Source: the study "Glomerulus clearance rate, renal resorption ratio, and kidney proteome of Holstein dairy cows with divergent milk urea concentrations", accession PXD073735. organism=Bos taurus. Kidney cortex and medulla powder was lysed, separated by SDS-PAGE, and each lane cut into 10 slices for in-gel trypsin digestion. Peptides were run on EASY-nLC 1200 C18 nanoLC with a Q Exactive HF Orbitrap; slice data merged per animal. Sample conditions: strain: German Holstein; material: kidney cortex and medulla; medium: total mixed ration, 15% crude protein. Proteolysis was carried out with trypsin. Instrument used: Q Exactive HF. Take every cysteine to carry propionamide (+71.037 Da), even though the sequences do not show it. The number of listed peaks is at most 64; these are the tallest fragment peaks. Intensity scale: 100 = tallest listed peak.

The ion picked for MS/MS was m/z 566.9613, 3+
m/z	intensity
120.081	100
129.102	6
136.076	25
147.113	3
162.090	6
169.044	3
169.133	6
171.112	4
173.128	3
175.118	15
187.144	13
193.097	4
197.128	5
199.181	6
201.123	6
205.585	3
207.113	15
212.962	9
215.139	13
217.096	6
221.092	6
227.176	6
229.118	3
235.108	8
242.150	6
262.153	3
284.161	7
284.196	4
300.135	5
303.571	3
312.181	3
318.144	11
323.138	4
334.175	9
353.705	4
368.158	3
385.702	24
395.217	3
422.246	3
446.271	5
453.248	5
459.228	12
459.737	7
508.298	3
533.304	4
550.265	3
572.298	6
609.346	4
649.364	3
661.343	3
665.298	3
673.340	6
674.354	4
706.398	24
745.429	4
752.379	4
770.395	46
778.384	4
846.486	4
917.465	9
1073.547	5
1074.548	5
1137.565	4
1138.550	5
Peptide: FSTLLGYFPTIM[Oxidation]HR
ID confidence: firm, 99%
Modified residues: oxidation on M12
Chemical formula: C80H119N19O20S
Calculated mass: 1697.8599 Da
Intensity explained: 75%
Bonds covered: 8 of 13
Precursor neutral mass: 1697.862 Da
Matched peaks: 120.081 (imm(F)) | 136.076 (imm(Y)) | 171.112 (internal-LG) | 175.118 (y1) | 187.144 (internal-TL-CO) | 193.097 (internal-GY-CO) | 197.128 (internal-TL-H2O) | 199.181 (internal-LL-CO) | 207.113 (a2) | 215.139 (internal-TL) | 217.096 (b2-H2O) | 221.092 (internal-GY) | 227.176 (internal-LL) | 235.108 (b2) | 284.196 (internal-LLG) | 312.181 (y2) | 318.144 (b3-H2O) | 334.175 (internal-LGY) | 353.705 (y6-CH4SO++) | 368.158 (internal-GYF) | 385.702 (y6++) | 395.217 (y3-CH4SO) | 459.228 (internal-PTIM[Oxidation]) | 508.298 (y4-CH4SO) | 572.298 (y4) | 609.346 (y5-CH4SO) | 673.340 (y5) | 706.398 (y6-CH4SO) | 752.379 (y6-H2O) | 770.395 (y6) | 917.465 (y7) | 1073.547 (y9-CH4SO) | 1074.548 (y9-CH4SO M+1) | 1137.565 (y9)